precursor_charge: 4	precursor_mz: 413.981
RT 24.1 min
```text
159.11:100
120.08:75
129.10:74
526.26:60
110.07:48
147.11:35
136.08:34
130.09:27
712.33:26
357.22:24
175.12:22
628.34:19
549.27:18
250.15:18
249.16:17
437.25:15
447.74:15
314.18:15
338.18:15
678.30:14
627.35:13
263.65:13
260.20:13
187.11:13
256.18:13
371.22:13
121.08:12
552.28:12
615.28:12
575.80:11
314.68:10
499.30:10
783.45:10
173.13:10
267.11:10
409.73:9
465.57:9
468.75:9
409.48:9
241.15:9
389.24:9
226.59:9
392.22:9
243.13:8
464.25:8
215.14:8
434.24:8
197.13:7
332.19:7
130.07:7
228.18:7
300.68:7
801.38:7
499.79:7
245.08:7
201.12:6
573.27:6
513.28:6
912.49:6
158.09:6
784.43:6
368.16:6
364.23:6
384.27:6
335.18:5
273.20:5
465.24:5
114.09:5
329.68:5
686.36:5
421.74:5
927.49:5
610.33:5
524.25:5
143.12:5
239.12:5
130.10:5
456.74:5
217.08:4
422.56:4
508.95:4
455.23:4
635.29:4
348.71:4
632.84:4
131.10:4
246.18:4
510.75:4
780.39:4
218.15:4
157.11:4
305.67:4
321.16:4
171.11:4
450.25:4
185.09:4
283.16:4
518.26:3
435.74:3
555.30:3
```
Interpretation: RVKDELEGVTHELK
Probability: 99%
Modified residues: none
Molecular formula: C71H121N21O24
Theoretical neutral mass: 1651.8893 Da
Share of listed intensity explained: 46%
Ions assigned:
147.11	y1
260.20	y2
389.24	y3
263.65	y4++
627.35	y5
314.18	y5++
783.45	y7
392.22	y7++
912.49	y8
456.74	y8++
513.28	y9++
256.18	b2
384.27	b3
499.30	b4
250.15	b4++
628.34	b5
314.68	b5++
371.22	b6++
435.74	b7++
927.49	b8
464.25	b8++
632.84	b11++
465.24	b12+++
129.10	y1-H2O
130.09	y1-NH3
447.74	y8-H2O++
120.08	b2-NH3++
241.15	b4-H2O++
610.33	b5-H2O
305.67	b5-H2O++
555.30	b10-H2O++
228.18	a2
409.48	precursor-H2O++++
409.73	precursor-NH3++++
338.18	internal VTH
368.16	internal THE
110.07	immonium H

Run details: The analysed material came from Arabidopsis thaliana. Experimental condition: strain: Col-0; genotype: wild type; treatment: 15N metabolic labelling. The peptides come from proteins digested with trypsin. Spectra were acquired by HCD fragmentation; the instrument was Orbitrap Exploris 240.